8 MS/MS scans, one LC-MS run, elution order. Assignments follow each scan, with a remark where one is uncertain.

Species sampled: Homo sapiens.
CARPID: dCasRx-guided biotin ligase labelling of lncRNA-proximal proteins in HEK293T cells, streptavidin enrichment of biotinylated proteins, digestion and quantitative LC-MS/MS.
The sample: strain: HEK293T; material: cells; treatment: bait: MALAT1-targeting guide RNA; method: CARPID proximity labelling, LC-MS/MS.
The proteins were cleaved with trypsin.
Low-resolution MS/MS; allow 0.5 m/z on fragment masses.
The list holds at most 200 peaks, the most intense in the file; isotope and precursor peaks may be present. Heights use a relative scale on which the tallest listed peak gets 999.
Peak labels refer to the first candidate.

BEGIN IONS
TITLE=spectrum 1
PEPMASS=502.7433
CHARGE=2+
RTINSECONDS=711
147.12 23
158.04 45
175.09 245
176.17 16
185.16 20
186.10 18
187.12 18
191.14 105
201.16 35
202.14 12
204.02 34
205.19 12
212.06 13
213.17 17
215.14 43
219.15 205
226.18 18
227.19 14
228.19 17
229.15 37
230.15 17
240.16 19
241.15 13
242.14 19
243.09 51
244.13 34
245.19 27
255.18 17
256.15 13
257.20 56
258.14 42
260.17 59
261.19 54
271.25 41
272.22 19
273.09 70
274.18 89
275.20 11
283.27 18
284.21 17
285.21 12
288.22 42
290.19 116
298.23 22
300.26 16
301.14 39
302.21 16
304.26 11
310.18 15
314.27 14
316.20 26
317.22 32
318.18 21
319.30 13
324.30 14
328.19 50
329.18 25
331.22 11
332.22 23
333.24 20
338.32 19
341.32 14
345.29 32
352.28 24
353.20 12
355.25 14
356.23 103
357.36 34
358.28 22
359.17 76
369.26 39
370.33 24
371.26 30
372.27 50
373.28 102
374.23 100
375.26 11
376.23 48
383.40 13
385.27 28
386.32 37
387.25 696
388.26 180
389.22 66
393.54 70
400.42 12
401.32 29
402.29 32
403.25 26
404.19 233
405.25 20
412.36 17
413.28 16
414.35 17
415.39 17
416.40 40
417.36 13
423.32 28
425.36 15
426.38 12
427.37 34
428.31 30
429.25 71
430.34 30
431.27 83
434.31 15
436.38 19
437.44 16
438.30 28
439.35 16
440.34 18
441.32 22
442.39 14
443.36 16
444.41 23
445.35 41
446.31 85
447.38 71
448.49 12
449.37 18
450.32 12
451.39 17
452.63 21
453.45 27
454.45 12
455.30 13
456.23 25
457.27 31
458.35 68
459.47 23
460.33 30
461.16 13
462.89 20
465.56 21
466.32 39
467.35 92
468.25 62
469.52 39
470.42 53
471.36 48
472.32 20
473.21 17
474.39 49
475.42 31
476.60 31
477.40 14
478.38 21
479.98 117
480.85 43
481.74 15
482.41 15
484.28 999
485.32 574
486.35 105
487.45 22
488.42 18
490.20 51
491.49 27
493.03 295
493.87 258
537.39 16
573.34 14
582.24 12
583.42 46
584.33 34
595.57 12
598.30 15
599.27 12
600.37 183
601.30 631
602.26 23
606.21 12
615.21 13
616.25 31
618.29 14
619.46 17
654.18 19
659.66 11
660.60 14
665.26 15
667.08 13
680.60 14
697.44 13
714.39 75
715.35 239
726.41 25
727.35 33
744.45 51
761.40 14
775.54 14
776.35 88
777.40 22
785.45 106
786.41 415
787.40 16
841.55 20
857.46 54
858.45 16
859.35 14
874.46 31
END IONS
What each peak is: 147.12 y1 | 261.19 y2 | 601.30 y5 | 715.35 y6 | 786.41 y7 | 857.46 y8 | 219.15 b2 | 290.19 b3 | 404.19 b4 | 616.25 b6 | 744.45 b7 | 371.26 y3-H2O | 201.16 b2-H2O | 387.25 b4-NH3 | 484.28 b5-NH3 | 727.35 b7-NH3 | 191.14 a2 | 388.26 b4-NH3 iso1 | 405.25 b4 iso1 | 602.26 y5 iso1 | 787.40 y7 iso1
Possible sequences:
1) FAANPN[+0.9840]QNK, probability 85%
2) FAANPNQ[+0.9840]NK, probability 10%
Mods: deamidation on N6
From protein: ELAV-like protein 1 (ELAVL1, Q15717)
Position in protein: 183-191

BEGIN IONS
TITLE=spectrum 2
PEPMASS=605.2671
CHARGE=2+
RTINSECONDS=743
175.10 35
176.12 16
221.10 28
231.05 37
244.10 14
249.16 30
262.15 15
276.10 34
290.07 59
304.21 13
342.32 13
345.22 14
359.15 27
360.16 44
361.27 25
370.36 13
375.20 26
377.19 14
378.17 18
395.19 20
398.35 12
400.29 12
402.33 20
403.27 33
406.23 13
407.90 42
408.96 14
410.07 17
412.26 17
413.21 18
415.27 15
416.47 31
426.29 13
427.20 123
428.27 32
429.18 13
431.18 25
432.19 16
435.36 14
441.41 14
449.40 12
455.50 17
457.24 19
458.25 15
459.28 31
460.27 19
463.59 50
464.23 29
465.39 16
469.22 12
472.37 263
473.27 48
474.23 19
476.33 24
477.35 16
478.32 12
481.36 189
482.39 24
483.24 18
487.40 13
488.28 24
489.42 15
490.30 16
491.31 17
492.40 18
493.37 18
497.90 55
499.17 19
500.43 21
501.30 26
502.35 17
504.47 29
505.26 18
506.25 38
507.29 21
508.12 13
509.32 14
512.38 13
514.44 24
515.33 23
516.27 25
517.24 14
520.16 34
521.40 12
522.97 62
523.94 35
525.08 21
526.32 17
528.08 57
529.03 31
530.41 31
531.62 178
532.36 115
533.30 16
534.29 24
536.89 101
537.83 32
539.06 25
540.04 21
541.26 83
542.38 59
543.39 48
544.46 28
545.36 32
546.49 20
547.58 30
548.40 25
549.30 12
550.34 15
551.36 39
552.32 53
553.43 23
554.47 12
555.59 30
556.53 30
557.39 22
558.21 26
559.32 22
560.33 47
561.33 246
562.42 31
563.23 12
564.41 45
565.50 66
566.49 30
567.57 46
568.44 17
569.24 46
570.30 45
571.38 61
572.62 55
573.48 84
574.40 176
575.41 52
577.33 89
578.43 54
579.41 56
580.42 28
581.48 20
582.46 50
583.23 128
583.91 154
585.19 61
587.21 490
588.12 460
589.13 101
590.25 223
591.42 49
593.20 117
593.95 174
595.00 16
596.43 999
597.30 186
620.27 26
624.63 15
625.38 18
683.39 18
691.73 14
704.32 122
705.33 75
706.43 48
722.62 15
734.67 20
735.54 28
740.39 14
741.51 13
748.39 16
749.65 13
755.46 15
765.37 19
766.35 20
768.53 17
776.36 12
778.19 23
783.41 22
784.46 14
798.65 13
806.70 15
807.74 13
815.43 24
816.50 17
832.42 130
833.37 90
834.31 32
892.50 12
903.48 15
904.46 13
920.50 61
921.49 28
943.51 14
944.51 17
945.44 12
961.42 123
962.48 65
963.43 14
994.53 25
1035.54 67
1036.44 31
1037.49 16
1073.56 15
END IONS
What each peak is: 175.10 y1 | 290.07 y2 | 427.20 y3 | 590.25 y4 | 704.32 y5 | 832.42 y6 | 961.42 y7 | 481.36 y7^2 | 531.62 y8^2 | 249.16 b2 | 506.25 b4 | 620.27 b5 | 783.41 b6 | 472.37 y7-H2O^2 | 231.05 b2-H2O | 360.16 b3-H2O | 488.28 b4-H2O | 766.35 b6-NH3 | 221.10 a2 | 596.43 parent-H2O^2 | 428.27 y3 iso1 | 591.42 y4 iso1 | 784.46 b6 iso1 | 833.37 y6 iso1 | 962.48 y7 iso1
Possible sequences:
1) FTQ[+0.9840]QNYHDR, probability 75%
2) FTQQ[+0.9840]NYHDR, probability 20%
From protein: GTP-binding protein 4 (GTPBP4, Q9BZE4)
Position in protein: 53-61

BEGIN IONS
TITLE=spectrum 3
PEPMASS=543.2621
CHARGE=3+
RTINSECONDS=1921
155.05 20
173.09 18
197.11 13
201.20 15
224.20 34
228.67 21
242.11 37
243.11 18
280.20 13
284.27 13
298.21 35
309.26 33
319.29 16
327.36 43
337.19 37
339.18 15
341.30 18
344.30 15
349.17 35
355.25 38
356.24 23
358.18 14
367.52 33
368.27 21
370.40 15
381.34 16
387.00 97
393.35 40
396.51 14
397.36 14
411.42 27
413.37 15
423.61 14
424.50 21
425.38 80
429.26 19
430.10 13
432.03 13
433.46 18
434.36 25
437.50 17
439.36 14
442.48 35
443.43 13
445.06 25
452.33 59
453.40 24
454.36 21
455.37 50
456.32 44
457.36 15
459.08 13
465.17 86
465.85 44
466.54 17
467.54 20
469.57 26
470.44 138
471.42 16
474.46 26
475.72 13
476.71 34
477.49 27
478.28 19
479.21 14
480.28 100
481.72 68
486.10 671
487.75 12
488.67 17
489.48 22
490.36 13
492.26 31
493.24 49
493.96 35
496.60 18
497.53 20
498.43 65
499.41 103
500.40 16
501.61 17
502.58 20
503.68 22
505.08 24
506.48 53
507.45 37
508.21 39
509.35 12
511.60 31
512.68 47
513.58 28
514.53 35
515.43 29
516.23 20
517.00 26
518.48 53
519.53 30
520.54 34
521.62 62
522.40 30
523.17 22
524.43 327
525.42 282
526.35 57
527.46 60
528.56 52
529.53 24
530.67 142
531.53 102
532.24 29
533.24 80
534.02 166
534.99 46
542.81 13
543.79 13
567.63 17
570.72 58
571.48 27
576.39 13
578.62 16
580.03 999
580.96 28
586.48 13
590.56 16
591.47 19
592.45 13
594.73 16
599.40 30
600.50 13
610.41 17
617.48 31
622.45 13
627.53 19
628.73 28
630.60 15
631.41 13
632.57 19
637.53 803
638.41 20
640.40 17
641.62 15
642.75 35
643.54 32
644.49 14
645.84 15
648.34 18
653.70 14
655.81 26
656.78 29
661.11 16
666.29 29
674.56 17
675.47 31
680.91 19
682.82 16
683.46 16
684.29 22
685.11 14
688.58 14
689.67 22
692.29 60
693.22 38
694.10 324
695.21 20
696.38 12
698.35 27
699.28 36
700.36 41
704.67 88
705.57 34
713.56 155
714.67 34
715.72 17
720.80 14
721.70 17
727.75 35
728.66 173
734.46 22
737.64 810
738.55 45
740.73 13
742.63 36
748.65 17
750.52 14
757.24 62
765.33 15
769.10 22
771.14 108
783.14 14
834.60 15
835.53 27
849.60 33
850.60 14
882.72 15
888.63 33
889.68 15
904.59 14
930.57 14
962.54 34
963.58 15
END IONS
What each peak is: 580.03 y10^2 | 387.00 y10^3 | 637.53 y11^2 | 694.10 y12^2 | 737.64 y13^2 | 524.43 y14^3 | 242.11 b3 | 355.25 b4 | 470.44 b5 | 666.29 b7 | 486.10 y13-H2O^3 | 425.38 y7^2 or y11^3 | 728.66 y13-H2O^2 or y13-NH3^2 | 471.42 b5 iso1
Possible sequences:
1) GPSLN[+0.9840]PVLDYDHGSR, probability 98%
Mods: deamidation on N5
From protein: Matrin-3 (MATR3, P43243)
Position in protein: 193-207

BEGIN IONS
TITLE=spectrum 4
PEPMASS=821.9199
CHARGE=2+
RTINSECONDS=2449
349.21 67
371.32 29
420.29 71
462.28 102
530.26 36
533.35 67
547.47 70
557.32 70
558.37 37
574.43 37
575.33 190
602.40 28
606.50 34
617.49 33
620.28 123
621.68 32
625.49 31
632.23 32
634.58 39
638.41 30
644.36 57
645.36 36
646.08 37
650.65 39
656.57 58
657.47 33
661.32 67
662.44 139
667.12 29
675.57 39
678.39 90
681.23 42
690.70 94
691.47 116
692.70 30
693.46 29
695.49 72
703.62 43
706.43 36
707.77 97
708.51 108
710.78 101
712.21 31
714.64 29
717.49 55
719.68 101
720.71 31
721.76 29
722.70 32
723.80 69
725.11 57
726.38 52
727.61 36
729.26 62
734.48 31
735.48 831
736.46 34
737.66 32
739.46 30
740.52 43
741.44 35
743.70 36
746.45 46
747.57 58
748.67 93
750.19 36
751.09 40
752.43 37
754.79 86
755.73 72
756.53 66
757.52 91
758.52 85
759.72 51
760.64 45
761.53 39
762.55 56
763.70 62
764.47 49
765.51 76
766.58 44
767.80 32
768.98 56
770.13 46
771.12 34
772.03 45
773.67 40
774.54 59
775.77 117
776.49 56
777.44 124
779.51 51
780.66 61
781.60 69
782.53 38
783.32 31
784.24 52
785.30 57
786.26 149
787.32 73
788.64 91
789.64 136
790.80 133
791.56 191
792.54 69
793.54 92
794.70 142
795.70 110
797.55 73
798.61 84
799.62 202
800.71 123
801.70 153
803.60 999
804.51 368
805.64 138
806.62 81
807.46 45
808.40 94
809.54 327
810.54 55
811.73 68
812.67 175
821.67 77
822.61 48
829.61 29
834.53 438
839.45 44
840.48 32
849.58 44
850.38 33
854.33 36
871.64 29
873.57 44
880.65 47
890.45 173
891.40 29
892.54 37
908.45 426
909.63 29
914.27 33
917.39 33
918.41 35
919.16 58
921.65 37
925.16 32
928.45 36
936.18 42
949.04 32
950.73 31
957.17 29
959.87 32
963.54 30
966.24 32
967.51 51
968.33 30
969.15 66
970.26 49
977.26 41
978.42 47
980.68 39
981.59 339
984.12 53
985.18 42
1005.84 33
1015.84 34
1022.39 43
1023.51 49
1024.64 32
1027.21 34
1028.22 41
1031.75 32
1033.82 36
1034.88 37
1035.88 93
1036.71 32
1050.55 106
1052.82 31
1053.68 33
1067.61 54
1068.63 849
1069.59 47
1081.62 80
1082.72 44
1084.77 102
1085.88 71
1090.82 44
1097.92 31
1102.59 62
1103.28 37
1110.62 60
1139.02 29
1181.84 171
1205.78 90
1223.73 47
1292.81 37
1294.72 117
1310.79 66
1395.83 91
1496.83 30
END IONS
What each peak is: 349.21 y3 | 420.29 y4 | 533.35 y5 | 620.28 y6 | 735.48 y7 | 834.53 y8 | 981.59 y9 | 1068.63 y10 | 1181.84 y11 | 1310.79 y12 | 793.54 y14^2 | 462.28 b4 | 575.33 b5 | 662.44 b6 | 809.54 b7 | 908.45 b8 | 1023.51 b9 | 1110.62 b10 | 1223.73 b11 | 1294.72 b12 | 1395.83 b13 | 1496.83 b14 | 602.40 y6-H2O | 717.49 y7-H2O | 963.54 y9-H2O | 557.32 b5-H2O | 644.36 b6-H2O | 890.45 b8-H2O | 736.46 y7 iso1 | 810.54 b7 iso1 | 909.63 b8 iso1 | 1024.64 b9 iso1 | 1069.59 y10 iso1
Possible sequences:
1) GFQQ[+0.9840]ISFVN[+0.9840]SIATTK, probability 75%
2) GFQ[+0.9840]QISFVN[+0.9840]SIATTK, probability 25%
From protein: DNA topoisomerase 2-beta (TOP2B, Q02880)
Position in protein: 328-342

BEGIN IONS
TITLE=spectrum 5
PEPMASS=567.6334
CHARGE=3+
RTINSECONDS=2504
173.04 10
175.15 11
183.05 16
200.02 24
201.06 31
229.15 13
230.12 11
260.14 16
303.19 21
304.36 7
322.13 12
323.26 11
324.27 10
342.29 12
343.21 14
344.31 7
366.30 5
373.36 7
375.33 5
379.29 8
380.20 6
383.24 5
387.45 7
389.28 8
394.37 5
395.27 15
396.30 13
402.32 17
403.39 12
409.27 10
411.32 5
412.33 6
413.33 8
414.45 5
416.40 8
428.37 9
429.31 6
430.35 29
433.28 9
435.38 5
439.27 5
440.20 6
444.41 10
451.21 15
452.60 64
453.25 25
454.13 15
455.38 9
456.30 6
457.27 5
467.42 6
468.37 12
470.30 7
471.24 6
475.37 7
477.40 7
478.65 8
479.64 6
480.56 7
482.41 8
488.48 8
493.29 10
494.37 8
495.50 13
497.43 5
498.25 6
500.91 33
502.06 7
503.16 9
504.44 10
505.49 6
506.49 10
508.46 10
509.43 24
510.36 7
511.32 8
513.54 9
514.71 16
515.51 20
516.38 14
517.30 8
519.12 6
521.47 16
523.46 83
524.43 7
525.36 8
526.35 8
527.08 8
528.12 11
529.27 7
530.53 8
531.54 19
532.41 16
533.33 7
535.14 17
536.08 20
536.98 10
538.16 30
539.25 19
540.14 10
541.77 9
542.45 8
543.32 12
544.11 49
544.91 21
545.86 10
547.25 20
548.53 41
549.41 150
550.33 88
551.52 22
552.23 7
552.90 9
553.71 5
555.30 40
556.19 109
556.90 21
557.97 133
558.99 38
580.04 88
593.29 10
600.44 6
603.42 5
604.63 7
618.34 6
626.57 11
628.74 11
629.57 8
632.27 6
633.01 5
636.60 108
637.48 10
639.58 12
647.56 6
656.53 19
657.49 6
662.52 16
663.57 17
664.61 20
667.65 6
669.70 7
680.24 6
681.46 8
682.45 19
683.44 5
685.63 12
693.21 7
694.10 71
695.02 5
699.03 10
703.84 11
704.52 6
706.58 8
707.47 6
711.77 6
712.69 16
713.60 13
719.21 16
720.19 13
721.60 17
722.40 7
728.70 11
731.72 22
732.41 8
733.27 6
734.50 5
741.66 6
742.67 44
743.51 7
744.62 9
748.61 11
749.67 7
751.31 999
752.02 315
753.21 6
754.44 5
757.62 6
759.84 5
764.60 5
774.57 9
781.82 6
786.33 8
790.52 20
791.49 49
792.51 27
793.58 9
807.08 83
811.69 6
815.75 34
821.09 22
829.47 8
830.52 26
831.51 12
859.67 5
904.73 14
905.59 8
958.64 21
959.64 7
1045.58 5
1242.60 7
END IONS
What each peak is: 523.46 y8^2 | 580.04 y9^2 | 636.60 y10^2 | 694.10 y11^2 | 751.31 y12^2 | 815.75 y13^2 | 544.11 y13^3 | 200.02 b2
Possible sequences:
1) AQN[+0.9840]DLIWNIKDELK, probability 80%
2) AQ[+0.9840]NDLIWNIKDELK, probability 15%
From protein: Poly [ADP-ribose] polymerase 1 (PARP1, P09874)
Position in protein: 240-253

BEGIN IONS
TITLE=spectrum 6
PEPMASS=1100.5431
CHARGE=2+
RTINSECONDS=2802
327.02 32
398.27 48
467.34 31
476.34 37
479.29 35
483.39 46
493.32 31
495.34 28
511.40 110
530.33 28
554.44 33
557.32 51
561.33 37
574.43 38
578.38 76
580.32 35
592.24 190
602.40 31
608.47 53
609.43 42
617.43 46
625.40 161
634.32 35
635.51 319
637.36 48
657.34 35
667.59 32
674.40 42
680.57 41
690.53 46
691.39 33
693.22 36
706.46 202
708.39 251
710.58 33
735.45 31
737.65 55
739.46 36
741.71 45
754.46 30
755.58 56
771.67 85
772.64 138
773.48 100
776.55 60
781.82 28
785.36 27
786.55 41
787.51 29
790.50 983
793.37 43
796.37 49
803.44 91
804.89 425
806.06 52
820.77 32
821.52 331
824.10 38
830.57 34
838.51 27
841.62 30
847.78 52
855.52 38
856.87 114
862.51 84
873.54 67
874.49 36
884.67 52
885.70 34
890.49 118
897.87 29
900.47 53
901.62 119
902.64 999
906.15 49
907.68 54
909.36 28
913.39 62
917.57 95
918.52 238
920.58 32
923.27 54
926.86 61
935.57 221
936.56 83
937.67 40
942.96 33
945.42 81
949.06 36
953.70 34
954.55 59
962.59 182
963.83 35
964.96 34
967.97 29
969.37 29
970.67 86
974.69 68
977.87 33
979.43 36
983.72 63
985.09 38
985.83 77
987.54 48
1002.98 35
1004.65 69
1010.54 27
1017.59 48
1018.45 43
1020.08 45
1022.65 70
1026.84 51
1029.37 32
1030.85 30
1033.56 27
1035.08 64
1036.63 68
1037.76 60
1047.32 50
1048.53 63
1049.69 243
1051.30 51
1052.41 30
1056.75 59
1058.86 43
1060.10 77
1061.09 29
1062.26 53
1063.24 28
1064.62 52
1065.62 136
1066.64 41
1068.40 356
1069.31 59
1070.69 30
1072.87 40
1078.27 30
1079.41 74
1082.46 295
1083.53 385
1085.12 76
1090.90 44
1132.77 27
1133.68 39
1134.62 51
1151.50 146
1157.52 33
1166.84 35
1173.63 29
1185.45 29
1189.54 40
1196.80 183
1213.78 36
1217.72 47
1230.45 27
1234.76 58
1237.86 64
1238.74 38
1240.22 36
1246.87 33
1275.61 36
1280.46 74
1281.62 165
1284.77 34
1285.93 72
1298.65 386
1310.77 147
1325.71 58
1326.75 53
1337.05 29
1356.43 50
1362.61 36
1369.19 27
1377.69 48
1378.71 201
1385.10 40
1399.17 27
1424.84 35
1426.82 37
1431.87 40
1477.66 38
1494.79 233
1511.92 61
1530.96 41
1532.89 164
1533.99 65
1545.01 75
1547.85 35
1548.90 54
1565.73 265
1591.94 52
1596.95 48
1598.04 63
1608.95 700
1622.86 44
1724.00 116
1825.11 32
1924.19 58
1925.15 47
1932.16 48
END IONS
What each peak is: 578.38 y5 | 635.51 y6 | 706.46 y7 | 902.64 y9 | 1049.69 y10 | 1196.80 y11 | 1310.77 y12 | 1424.84 y13 | 1511.92 y14 | 1608.95 y15 | 804.89 y15^2 | 1724.00 y16 | 962.59 y18^2 | 592.24 b5 | 890.49 b8 | 1151.50 b10 | 1298.65 b11 | 1494.79 b13 | 1565.73 b14 | 1622.86 b15 | 617.43 y6-H2O | 884.67 y9-H2O | 574.43 b5-H2O | 873.54 b8-NH3 | 987.54 b9-NH3 | 1133.68 b10-H2O | 1134.62 b10-NH3 | 1281.62 b11-NH3 | 1377.69 b12-H2O | 1378.71 b12-NH3 | 1547.85 b14-H2O | 862.51 a8 or y16^2 | 874.49 b8-NH3 iso1 | 885.70 y9-H2O iso1
Possible sequences:
1) IYAEDPSNNFM[+15.9949]PVAGPLVHL, probability 99%
Mods: oxidation on M11
From protein: Methylcrotonoyl-CoA carboxylase subunit alpha, mitochondrial (MCCC1, Q96RQ3)
Position in protein: 386-405

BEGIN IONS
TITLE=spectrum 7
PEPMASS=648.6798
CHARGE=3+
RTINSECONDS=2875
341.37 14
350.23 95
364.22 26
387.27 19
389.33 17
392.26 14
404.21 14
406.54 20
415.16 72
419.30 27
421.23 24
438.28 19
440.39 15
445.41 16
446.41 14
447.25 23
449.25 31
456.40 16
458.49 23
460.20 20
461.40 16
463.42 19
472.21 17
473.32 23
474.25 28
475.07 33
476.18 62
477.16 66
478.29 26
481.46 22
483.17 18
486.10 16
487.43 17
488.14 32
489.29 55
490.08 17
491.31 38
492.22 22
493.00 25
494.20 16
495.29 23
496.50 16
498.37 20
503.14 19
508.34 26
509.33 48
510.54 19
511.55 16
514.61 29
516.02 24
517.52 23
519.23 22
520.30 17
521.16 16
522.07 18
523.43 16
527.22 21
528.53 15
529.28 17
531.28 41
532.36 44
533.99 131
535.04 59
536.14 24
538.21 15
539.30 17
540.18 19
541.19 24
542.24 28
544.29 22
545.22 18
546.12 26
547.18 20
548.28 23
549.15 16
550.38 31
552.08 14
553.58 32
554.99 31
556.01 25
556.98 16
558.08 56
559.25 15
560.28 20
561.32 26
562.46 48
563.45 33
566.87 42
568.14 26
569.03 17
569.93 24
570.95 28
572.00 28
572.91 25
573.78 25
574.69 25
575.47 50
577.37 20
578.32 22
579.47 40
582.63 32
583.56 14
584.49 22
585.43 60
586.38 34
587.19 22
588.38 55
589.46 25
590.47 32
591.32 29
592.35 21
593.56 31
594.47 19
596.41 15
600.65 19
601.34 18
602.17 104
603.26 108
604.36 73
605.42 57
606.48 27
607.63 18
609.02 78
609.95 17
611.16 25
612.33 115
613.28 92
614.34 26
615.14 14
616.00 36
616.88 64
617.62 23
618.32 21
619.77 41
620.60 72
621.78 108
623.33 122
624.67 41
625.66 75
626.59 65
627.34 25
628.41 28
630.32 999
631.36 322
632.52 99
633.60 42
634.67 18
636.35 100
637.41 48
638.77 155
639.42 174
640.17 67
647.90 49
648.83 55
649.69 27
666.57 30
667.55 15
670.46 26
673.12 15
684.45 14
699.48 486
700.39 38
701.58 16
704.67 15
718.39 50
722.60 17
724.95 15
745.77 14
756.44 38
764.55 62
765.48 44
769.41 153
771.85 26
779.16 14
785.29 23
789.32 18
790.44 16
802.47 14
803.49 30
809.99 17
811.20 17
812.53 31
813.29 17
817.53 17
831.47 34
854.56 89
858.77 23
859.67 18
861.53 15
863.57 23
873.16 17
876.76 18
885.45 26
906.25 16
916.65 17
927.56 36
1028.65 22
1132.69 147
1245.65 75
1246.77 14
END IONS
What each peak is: 489.29 y4 | 699.48 y6 | 350.23 y6^2 | 812.53 y7 | 927.56 y8 | 1028.65 y9 | 415.16 b4 | 769.41 b8 | 1132.69 b11 | 1245.65 b12 | 623.33 b12^2 | 854.56 y16-H2O^2 | 700.39 y6 iso1 | 1246.77 b12 iso1
Possible sequences:
1) M[+15.9949]APVPTGVFTDIPISNIR, probability 98%
Mods: oxidation on M1
From protein: Dihydrolipoyllysine-residue acetyltransferase component of pyruvate dehydrogenase complex, mitochondrial (DLAT, P10515)
Position in protein: 412-429

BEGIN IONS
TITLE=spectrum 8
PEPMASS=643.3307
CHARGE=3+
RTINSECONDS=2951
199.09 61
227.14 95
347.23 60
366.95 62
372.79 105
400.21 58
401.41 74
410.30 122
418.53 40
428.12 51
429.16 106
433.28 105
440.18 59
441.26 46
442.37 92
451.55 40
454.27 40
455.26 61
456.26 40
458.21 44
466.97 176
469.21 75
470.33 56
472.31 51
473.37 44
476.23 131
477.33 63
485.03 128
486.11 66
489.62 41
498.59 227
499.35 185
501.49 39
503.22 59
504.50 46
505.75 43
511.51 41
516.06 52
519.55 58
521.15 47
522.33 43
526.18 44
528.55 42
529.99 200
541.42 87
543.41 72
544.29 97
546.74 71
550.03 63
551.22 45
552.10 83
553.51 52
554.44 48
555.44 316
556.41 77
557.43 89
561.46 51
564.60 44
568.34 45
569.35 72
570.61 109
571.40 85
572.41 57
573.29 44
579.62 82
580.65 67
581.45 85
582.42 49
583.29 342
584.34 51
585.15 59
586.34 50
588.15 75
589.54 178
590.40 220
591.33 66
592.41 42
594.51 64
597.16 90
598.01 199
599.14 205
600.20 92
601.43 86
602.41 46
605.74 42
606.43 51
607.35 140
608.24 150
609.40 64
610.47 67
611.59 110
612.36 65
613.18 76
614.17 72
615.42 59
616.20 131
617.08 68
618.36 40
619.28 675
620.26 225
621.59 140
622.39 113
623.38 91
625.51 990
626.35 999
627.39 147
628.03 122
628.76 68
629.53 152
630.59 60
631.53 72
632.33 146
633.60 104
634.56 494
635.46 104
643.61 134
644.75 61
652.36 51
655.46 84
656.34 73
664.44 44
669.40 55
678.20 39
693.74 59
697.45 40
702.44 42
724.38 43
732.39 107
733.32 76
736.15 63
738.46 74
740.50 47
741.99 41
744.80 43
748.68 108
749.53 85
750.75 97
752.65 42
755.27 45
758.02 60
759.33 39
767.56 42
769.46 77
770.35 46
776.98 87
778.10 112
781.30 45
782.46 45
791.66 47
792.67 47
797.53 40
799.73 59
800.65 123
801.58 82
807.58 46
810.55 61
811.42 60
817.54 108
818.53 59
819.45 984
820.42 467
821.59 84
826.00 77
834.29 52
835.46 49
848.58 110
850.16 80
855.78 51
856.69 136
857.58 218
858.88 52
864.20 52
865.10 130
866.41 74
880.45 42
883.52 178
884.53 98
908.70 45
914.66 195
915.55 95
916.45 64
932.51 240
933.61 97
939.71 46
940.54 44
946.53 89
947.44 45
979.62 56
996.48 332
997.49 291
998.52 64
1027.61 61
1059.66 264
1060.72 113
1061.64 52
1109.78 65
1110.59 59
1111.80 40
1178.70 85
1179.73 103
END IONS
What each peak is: 433.28 y4 | 619.28 y5 | 732.39 y6 | 819.45 y7 | 932.51 y8 | 466.97 y8^2 | 429.16 b4 | 769.46 b7 | 883.52 b8 | 442.37 b8^2 | 996.48 b9 | 555.44 b10^2 | 748.68 b13^2 | 655.46 b12^2 or b6 | 620.26 y5 iso1 | 770.35 b7 iso1 | 820.42 y7 iso1 | 884.53 b8 iso1 | 933.61 y8 iso1
Possible sequences:
1) VTIDPENNLISIWNN[+0.9840]GK, probability 75%
2) VTIDPENNLISIWN[+0.9840]NGK, probability 20%
From protein: DNA topoisomerase 2-alpha (TOP2A, P11388)
Position in protein: 107-123